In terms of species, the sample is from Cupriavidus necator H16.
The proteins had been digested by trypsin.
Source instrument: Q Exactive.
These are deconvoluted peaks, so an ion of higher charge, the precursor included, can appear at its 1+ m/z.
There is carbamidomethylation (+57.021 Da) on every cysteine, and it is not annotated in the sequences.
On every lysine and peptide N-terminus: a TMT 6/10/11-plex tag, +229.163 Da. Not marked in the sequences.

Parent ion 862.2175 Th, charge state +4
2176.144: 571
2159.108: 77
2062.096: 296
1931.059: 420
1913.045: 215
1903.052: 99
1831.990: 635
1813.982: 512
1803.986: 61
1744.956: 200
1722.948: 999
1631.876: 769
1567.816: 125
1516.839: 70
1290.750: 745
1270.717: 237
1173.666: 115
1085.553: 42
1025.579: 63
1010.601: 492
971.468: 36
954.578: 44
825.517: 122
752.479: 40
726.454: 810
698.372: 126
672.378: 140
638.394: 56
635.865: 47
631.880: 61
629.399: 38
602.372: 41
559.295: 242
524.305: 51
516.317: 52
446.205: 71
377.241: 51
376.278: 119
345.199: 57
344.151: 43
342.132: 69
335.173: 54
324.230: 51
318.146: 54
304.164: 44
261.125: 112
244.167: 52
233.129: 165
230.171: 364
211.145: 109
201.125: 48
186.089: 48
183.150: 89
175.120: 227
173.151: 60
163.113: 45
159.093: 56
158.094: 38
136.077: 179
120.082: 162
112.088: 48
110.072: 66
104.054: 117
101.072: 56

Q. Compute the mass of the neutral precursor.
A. The calculation (m/z − 1.00728) × 4 returns 3444.841 Da.

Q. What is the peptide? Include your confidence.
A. DVDLFNKPEDISVMNPYGQVPILVER
Confidence: very high
Lower-ranked matches: none in contention

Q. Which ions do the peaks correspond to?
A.
- 101.07: imm Q
- 104.05: imm M
- 112.09: imm R-NH3
- 120.08: imm F
- 136.08: imm Y
- 158.09: y1-NH3
- 175.12: y1
- 183.15: internal PI-CO
- 186.09: internal GQ
- 201.13: internal IS
- 211.15: internal PI
- 230.17: tag ion
- 233.13: internal PY-CO
- 261.13: internal PY
- 304.16: y2
- 318.15: internal SVM
- 324.23: internal PIL
- 342.13: internal PED
- 345.20: b1
- 446.21: internal PYGQ
- 516.32: y4
- 559.30: b3
- 629.40: y5
- 635.87: y11++
- 672.38: b4
- 726.45: y6
- 825.52: y7
- 1010.60: y9
- 1173.67: y10
- 1270.72: y11
- 1290.75: b7
- 1516.84: b9
- 1631.88: b10
- 1744.96: b11
- 1803.99: a12
- 1813.98: b12-H2O
- 1831.99: b12
- 1913.05: b13-H2O
- 1931.06: b13
- 2062.10: b14
- 2159.11: b15-NH3
- 2176.14: b15

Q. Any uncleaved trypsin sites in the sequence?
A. Missed cleavages: none.

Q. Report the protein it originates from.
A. Glutathione S-transferase (sspA, Q0K6A8), residues 31 to 56.

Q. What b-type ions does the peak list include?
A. b1, b3, b4, b7, b9, b10, b11, b12, b13, b14 and b15.